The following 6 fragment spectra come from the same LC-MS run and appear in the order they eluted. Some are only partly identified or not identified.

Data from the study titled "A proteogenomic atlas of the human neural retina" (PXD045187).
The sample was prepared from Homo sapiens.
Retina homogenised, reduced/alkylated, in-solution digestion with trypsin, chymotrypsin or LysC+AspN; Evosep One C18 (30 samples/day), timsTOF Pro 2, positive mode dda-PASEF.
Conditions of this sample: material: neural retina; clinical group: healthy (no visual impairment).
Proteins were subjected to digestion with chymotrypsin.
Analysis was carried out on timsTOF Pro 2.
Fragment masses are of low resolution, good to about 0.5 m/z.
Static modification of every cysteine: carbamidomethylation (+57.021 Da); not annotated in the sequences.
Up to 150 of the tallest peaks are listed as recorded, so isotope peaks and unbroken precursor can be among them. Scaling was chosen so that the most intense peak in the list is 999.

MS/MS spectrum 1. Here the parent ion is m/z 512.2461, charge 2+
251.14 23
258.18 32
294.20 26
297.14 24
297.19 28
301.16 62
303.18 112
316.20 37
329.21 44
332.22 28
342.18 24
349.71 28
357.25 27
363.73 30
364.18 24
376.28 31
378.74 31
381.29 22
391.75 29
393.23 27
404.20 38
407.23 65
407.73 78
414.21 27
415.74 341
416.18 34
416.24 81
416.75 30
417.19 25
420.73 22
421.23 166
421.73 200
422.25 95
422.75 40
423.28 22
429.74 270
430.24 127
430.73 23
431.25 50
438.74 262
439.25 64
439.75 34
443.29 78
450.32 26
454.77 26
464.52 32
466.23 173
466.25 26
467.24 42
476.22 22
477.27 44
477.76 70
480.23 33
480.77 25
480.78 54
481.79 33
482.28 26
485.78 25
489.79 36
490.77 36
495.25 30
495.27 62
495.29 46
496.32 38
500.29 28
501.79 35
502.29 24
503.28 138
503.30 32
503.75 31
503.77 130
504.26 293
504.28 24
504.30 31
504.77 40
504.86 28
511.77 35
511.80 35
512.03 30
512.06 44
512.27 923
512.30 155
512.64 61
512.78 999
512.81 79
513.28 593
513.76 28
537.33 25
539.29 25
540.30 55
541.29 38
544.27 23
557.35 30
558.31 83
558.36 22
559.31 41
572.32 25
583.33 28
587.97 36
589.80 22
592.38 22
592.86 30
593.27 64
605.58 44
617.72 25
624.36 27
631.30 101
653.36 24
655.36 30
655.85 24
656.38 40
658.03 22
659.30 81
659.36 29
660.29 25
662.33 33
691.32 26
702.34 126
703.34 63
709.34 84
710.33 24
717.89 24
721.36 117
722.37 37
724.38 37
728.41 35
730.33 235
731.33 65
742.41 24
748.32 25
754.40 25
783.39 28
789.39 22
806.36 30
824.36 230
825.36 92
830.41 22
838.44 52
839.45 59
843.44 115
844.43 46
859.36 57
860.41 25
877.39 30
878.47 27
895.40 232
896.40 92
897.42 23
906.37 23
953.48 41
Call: KADKDYHF (confidence 0.99)
Elemental formula: C47H66N12O14; Calculated monoisotopic mass: 1022.4821 Da; Mass error: -4.4 ppm
Peak identities:
297.19	b(3)-H2O
303.18	y(2)
429.74	b(7)^2+
443.29	b(4)
466.23	y(3)
503.28	precursor-H2O^2+
540.30	b(5)-H2O
558.31	b(5)
691.32	y(5)-H2O
709.34	y(5)
710.33	y(5) isotope
721.36	b(6)
722.37	b(6) isotope
806.36	y(6)-H2O
824.36	y(6)
825.36	y(6) isotope
830.41	a(7)
895.40	y(7)
896.40	y(7) isotope

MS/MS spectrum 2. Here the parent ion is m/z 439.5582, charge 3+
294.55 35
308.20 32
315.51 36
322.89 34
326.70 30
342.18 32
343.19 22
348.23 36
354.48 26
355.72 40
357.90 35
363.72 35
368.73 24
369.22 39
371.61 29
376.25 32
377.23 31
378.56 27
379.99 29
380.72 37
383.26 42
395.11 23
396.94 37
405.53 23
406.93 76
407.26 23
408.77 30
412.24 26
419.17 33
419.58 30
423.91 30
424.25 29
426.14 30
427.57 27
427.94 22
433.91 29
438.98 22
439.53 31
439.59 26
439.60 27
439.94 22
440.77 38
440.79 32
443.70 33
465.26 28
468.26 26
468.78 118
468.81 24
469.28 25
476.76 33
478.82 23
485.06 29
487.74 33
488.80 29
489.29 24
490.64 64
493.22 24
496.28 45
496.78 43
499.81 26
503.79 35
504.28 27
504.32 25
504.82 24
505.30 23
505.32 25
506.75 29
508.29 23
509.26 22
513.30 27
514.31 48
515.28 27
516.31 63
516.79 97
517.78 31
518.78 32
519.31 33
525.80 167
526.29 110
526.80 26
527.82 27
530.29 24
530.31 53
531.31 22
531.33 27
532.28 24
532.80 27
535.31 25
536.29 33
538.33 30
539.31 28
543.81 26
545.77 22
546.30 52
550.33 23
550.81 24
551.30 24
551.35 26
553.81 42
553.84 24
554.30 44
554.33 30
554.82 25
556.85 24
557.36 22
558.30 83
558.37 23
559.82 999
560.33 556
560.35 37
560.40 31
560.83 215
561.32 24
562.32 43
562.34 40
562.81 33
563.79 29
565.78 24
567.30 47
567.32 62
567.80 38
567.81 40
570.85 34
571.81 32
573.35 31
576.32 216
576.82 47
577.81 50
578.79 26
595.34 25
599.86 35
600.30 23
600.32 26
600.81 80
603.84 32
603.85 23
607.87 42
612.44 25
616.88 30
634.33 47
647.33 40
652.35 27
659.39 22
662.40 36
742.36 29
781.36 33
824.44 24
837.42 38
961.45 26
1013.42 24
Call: unknown

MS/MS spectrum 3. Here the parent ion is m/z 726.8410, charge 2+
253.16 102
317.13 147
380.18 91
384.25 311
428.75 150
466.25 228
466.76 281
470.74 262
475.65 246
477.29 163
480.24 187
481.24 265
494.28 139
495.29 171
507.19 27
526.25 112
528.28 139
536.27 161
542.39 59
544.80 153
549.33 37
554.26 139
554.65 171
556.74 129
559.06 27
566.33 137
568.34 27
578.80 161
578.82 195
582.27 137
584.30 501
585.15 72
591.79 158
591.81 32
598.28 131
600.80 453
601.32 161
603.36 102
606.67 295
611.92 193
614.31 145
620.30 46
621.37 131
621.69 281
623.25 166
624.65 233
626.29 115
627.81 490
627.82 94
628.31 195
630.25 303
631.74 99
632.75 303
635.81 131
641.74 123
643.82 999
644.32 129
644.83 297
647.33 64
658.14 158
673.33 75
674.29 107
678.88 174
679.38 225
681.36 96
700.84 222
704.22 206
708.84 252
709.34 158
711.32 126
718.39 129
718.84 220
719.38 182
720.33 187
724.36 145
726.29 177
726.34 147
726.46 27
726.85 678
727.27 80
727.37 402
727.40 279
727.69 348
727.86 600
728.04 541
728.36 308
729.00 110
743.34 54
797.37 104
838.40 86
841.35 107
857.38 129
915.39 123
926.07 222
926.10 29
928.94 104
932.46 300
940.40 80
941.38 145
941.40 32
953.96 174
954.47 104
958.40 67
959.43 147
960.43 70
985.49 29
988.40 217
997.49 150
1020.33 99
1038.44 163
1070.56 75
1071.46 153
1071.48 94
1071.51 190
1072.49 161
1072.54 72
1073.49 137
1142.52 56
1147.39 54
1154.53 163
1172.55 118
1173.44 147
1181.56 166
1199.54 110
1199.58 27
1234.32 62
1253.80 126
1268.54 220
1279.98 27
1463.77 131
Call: not identified

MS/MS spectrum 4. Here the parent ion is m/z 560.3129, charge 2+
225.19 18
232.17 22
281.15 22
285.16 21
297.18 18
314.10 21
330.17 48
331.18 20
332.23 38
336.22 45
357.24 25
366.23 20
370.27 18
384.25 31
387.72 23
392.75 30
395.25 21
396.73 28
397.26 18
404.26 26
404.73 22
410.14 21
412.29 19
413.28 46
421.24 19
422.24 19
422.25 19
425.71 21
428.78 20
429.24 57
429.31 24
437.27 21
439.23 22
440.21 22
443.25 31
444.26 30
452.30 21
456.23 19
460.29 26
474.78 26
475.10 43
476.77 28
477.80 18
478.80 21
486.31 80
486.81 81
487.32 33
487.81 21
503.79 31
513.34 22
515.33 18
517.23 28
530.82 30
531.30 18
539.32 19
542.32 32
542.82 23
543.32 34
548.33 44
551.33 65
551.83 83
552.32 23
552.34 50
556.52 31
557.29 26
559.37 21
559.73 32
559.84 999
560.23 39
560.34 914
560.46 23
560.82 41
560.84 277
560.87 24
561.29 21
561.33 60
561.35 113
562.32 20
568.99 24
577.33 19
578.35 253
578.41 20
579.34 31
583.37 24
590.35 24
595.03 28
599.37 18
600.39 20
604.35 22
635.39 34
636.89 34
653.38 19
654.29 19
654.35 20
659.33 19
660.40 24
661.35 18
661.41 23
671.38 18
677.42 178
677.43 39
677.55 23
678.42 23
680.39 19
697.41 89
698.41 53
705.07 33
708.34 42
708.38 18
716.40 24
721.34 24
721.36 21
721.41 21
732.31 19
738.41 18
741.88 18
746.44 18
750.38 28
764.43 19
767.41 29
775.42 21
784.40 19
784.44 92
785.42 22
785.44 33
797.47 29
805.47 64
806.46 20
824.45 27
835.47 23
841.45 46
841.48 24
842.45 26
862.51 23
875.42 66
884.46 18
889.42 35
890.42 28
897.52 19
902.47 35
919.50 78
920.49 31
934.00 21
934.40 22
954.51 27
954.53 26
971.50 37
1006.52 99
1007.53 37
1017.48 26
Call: no reliable match

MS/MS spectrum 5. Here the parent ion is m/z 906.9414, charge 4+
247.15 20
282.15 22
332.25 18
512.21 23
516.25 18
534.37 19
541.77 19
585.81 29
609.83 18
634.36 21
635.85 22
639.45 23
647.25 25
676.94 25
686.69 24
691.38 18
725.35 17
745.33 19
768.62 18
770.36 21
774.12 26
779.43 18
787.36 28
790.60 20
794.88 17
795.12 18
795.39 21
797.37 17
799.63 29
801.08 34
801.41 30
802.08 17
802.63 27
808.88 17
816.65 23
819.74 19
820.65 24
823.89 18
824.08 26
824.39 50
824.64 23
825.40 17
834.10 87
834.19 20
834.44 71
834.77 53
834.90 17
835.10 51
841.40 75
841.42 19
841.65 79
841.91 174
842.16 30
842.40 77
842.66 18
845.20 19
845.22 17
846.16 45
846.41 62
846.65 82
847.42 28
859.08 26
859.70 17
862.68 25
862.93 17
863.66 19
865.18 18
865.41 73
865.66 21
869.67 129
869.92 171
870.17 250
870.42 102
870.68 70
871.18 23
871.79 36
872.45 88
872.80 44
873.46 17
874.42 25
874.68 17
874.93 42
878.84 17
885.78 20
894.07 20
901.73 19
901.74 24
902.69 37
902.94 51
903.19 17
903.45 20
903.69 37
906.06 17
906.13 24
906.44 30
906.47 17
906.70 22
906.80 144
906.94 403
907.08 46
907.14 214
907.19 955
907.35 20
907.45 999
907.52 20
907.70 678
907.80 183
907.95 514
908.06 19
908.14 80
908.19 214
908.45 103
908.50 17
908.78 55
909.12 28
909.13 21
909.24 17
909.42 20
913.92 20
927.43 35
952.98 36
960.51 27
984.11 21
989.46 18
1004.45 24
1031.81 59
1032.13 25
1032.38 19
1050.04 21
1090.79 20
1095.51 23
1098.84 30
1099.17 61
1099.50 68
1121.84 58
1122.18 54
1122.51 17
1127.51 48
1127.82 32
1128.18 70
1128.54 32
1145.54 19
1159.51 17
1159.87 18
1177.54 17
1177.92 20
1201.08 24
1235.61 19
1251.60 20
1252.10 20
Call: no reliable match

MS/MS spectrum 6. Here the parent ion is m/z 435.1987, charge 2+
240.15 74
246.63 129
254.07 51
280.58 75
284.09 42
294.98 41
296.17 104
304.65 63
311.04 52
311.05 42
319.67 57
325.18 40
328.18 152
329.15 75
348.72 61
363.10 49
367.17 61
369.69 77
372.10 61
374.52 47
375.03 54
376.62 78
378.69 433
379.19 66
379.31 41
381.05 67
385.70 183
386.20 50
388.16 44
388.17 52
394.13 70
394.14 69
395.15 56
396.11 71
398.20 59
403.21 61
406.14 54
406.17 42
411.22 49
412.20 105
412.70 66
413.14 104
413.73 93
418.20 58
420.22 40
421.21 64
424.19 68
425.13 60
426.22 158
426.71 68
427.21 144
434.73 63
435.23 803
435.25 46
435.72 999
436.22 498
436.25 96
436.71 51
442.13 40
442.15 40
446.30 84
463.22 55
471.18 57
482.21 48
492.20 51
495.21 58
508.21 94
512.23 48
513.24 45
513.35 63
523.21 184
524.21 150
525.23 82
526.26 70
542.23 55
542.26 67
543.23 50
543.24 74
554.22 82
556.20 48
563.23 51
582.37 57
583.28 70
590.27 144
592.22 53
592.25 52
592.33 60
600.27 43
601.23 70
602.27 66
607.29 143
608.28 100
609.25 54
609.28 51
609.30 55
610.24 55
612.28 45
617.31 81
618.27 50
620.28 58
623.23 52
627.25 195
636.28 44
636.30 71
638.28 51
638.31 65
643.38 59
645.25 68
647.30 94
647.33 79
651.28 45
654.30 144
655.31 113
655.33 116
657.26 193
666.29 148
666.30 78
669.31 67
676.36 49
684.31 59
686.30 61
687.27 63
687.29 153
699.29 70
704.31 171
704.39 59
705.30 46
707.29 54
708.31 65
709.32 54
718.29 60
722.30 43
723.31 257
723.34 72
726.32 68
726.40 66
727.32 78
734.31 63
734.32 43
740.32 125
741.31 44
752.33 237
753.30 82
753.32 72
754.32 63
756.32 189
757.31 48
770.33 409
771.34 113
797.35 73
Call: no reliable match